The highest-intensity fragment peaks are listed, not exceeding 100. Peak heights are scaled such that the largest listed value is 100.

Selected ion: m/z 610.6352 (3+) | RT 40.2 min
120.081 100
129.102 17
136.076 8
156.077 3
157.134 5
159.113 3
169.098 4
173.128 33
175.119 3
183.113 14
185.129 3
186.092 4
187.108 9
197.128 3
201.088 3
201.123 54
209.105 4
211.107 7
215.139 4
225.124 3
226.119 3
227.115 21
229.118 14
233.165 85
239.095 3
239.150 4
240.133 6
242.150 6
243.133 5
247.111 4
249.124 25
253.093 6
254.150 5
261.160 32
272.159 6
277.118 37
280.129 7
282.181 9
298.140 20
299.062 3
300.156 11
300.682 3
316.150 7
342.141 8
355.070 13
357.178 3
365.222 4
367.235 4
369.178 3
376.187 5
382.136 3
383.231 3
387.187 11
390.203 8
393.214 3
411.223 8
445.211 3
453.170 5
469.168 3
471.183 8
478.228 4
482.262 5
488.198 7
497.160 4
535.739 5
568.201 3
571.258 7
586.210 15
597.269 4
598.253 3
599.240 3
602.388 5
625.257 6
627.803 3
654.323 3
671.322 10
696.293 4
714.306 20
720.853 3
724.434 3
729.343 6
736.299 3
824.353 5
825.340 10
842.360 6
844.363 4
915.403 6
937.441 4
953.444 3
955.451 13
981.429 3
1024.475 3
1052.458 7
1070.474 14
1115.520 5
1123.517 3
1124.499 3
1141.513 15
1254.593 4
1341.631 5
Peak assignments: {"227.115": "y2 +HA", "342.141": "y3 +D", "471.183": "y4 +E", "586.210": "y5 +D", "714.306": "y6 +K", "842.360": "y7 +Q", "955.451": "y8 +L", "478.228": "y8^2", "1070.474": "y9 +D", "535.739": "y9^2", "1141.513": "y10 +A", "571.258": "y10^2", "1254.593": "y11 +L", "627.803": "y11^2", "1341.631": "y12 +S", "671.322": "y12^2", "720.853": "y13^2 +V", "261.160": "b2 +IF", "390.203": "b3 +E", "209.105": "y2-H2O", "453.170": "y4-H2O", "568.201": "y5-H2O", "696.293": "y6-H2O", "824.353": "y7-H2O", "825.340": "y7-NH3", "937.441": "y8-H2O", "1052.458": "y9-H2O", "233.165": "a2", "157.134": "LA-CO internal", "159.113": "VS-CO internal", "169.098": "VS-H2O internal", "173.128": "SL-CO internal", "183.113": "SL-H2O internal", "185.129": "LA internal", "187.108": "VS internal", "201.123": "SL internal", "211.107": "EV-H2O internal", "229.118": "EV internal", "242.150": "LQ internal", "249.124": "FE-CO internal", "253.093": "DH internal", "254.150": "SLA-H2O internal", "272.159": "SLA internal", "277.118": "FE internal", "298.140": "EVS-H2O internal", "300.156": "LAD internal", "316.150": "EVS internal", "357.178": "DLQ internal", "376.187": "FEV internal", "382.136": "EDH internal", "387.187": "SLAD internal", "488.198": "KDED internal", "497.160": "DEDH internal", "120.081": "imm F"}
Suggested sequence: IFEVSLADLQKDEDHA
Estimated probability: 99%
Close rivals: n/a
Modified residues: none | Elemental formula: C80H124N20O29 | Theoretical neutral mass: 1828.8843 Da | Precursor error: -0.3 ppm | Matched intensity: 77% | Cleavages seen: 13 of 15 | Protein match: Small ribosomal subunit protein eS1 (RPS1, A0A177DKQ3) | Location: 64-79

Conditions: Sample details: organism: Alternaria alternata; material: resting conidia. The protease used was trypsin. The peptides were measured on Q Exactive.